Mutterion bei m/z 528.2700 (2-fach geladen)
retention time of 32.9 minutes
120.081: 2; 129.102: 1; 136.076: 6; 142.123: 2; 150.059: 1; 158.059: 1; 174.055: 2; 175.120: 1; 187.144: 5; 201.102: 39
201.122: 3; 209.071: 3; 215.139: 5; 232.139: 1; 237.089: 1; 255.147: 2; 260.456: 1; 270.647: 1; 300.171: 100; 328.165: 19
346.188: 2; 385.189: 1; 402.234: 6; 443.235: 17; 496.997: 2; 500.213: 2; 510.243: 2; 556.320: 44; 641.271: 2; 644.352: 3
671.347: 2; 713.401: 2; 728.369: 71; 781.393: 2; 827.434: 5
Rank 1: (ac)-WVGDLPNGR
Probability: 0.90
Modifications: acetylation on the N-terminus
Calculated monoisotopic mass: 1054.5196 Da
Precursor mass error: +5.5 ppm
Bond coverage: 8 of 8
From protein: Mucin-like protein 1 (MUCL1, Q96DR8)
Location: 79-87
Species: Homo sapiens
Order not shown by the fragments: none
Ion assignments:
120.081: 2 ?; 129.102: 1 ?; 136.076: 6 ?; 142.123: 2 ?; 150.059: 1 ?; 158.059: 1 ?; 174.055: 2 ?; 175.120: 1 y_1; 187.144: 5 ?; 201.102: 39 a_1
201.122: 3 ?; 209.071: 3 ?; 215.139: 5 ?; 232.139: 1 y_2; 237.089: 1 ?; 255.147: 2 ?; 260.456: 1 ?; 270.647: 1 ?; 300.171: 100 a_2; 328.165: 19 b_2
346.188: 2 y_3; 385.189: 1 b_3; 402.234: 6 ?; 443.235: 17 y_4; 496.997: 2 ?; 500.213: 2 b_4; 510.243: 2 ?; 556.320: 44 y_5; 641.271: 2 ?; 644.352: 3 ?
671.347: 2 y_6; 713.401: 2 ?; 728.369: 71 y_7; 781.393: 2 ?; 827.434: 5 y_8

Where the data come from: The sample originates from Homo sapiens. Protease for the digest: trypsin. The data were collected using HCD fragmentation.